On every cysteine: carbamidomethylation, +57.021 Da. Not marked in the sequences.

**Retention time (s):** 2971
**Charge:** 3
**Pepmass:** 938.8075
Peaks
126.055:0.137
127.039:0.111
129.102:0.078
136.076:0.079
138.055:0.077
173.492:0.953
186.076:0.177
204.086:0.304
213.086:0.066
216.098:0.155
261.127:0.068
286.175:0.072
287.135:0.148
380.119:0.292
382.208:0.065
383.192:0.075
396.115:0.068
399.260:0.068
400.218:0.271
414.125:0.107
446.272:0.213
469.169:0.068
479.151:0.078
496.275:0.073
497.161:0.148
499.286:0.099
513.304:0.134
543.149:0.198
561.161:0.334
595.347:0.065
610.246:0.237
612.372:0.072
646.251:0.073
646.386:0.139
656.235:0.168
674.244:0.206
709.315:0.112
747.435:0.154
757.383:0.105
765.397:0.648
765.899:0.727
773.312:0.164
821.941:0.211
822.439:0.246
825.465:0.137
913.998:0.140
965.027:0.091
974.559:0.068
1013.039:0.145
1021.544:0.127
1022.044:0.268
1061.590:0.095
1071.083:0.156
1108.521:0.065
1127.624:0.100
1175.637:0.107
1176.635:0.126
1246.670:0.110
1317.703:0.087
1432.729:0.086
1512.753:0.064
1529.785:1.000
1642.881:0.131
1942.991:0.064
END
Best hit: N[-17.0265]GDSGM[+15.9949]LVNTALLPDAANSNITSIGGKGK (favoured, 70%)
Observed mass: 2813.401 Da
Ion assignments:
y1-H2O: 129.102
PD internal: 213.086
NT internal: 216.098
M[+15.9949]L internal: 261.127
TAL internal: 286.175
NTA internal: 287.135
b5-H2O: 396.115
TALL internal: 399.260
NTAL internal: 400.218
b5: 414.125
y5: 446.272
b6-CH4SO: 497.161
b6-H2O: 543.149
b6: 561.161
b7-CH4SO: 610.246
a7: 646.251
y7: 646.386
b7-H2O: 656.235
b7: 674.244
b8-CH4SO: 709.315
y8: 747.435
y16++: 765.397
y16++ isotope: 765.899
b8: 773.312
y17++: 821.941
y17++ isotope: 822.439
y19++: 913.998
y10: 974.559
y21-NH3++: 1013.039
y21++: 1021.544
y21++ isotope: 1022.044
y11: 1061.590
y22++: 1071.083
b12-CH4SO: 1108.521
y23++: 1127.624
y12: 1175.637
y12 isotope: 1176.635
y13: 1246.670
y14: 1317.703
y15: 1432.729
y16-NH3: 1512.753
y16: 1529.785
y17: 1642.881

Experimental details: The enzyme used for digestion was trypsin. Instrument: Orbitrap Fusion (fragmentation by HCD).